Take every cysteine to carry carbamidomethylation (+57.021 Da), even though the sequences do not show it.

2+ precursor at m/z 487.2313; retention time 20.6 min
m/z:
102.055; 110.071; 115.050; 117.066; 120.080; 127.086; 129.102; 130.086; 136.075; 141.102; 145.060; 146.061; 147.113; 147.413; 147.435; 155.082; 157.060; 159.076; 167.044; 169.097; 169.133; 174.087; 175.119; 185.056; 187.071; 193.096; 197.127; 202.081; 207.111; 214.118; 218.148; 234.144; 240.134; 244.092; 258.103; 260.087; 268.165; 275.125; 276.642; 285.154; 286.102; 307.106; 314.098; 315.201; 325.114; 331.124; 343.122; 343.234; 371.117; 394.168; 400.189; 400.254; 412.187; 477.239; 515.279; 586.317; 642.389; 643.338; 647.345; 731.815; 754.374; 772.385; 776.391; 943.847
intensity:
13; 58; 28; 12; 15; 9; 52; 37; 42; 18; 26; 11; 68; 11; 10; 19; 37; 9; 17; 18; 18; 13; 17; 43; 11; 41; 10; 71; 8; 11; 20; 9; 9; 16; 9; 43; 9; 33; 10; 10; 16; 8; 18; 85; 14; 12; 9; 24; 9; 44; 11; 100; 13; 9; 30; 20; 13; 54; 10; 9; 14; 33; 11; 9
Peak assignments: 147.113 is y(1); 343.234 is y(3); 400.254 is y(4); 515.279 is y(5); 586.317 is y(6); 643.338 is y(7); 772.385 is y(8); 202.081 is b(2); 331.124 is b(3); 129.102 is y(1)-H2O; 130.086 is y(1)-NH3; 754.374 is y(8)-H2O; 185.056 is b(2)-NH3; 314.098 is b(3)-NH3; 371.117 is b(4)-NH3; 174.087 is a(2); 244.092 is internal GAD; 102.055 is E immonium
Likeliest peptide: SNEGADGPVK
Chance of being right: 99%
Modifications: none
Calculated mass: 972.4512 Da
Precursor mass error: -3.3 ppm

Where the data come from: Conditions of this sample: run type: standard. Fragmentation method: HCD. The sample consists of synthetic peptides.